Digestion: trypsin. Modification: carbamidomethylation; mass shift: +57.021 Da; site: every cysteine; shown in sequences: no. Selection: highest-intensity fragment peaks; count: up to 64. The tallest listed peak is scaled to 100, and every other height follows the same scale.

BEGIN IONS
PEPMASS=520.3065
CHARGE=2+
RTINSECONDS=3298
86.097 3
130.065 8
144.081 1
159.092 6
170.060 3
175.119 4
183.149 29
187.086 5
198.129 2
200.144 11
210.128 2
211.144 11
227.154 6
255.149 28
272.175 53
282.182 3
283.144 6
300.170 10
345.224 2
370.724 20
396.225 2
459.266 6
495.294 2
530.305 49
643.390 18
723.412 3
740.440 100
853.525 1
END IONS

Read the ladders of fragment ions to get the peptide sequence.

The precursor m/z of 520.3065 at charge 2+ translates to a neutral mass of 1038.598 Da.

For the y series, read from the C-terminus and start from water plus a proton (19.018):
y1 175.119: +156.101 = R
y3 345.224: +170.105 = a mass that would fit A + V, or G + L/I
y4 459.266: +114.042 = N
y5 530.305: +71.039 = A
y6 643.390: +113.085 = L/I
y7 740.440: +97.050 = P
y8 853.525: +113.085 = L/I
Beyond the last y ion, up to the whole peptide (MH+): 186.08 = W

These steps get as far as WLPLAN[170.105]R, leaving the gaps open. Read L as L or I.

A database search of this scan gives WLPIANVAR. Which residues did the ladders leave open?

170.105 Da is VA, whose residues add up to 170.106.
Calculated mass 1038.597 Da; observed 1038.598 Da.

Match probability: 99%
Matched peaks: 86.097 is immonium L/I; 159.092 is immonium W; 175.119 is y1; 183.149 is LP-CO internal; 211.144 is LP internal; 272.175 is a2; 282.182 is PIA internal; 300.170 is b2; 345.224 is y3; 370.724 is y7++; 396.225 is PIAN internal; 459.266 is y4; 495.294 is PIANV internal; 530.305 is y5; 643.390 is y6; 723.412 is y7-NH3; 740.440 is y7; 853.525 is y8